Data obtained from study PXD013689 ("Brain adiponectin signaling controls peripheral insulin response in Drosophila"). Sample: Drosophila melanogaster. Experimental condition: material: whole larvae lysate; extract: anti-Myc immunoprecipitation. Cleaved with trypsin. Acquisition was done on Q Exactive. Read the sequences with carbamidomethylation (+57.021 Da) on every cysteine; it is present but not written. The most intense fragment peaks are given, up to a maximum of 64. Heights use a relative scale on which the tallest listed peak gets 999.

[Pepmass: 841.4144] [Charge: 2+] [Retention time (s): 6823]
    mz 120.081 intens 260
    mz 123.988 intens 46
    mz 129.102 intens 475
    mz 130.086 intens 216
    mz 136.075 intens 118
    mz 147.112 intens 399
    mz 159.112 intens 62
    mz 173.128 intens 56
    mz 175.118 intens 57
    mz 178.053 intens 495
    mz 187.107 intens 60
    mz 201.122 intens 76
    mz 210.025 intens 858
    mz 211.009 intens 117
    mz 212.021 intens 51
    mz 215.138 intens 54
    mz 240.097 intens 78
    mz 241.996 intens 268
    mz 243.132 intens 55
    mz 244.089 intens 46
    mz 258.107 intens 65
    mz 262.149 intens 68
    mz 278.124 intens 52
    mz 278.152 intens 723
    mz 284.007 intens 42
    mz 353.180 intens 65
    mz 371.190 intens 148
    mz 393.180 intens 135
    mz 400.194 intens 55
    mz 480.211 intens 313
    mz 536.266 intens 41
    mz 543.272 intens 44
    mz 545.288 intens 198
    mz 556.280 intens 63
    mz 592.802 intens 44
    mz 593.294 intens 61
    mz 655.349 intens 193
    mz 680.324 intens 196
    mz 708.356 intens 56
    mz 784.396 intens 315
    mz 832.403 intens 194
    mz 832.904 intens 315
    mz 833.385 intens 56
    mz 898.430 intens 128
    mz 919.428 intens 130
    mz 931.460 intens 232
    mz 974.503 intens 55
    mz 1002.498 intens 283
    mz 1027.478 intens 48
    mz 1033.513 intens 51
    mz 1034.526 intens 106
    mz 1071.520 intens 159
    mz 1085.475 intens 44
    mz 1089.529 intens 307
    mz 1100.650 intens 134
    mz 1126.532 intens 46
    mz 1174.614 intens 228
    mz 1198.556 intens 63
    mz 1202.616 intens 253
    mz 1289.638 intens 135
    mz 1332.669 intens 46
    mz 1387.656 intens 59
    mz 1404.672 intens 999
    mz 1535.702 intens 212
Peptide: RNEGVVEFASLSDMK 0.99
Mass error: +0.1 ppm
Explained intensity: 66%
Bond coverage: 11 of 14
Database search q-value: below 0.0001
Stretches of unproven order: R1-E3, G4-V5
Assignments: [(120.081, "F immonium"), (129.102, "y1-H2O"), (130.086, "y1-NH3"), (147.112, "y1"), (173.128, "int SL-CO"), (201.122, "int SL"), (278.152, "y2"), (393.180, "y3"), (400.194, "b3"), (480.211, "y4"), (536.266, "b10-H2O 2+"), (556.280, "b5"), (592.802, "b11-H2O 2+"), (593.294, "y5"), (655.349, "b6"), (680.324, "y6"), (784.396, "b7"), (832.403, "prec-H2O 2+"), (832.904, "prec-NH3 2+"), (898.430, "y8"), (931.460, "b8"), (974.503, "a9"), (1002.498, "b9"), (1027.478, "y9"), (1071.520, "b10-H2O"), (1089.529, "b10"), (1126.532, "y10"), (1174.614, "a11"), (1202.616, "b11"), (1289.638, "b12"), (1387.656, "b13-NH3"), (1404.672, "b13"), (1535.702, "b14")]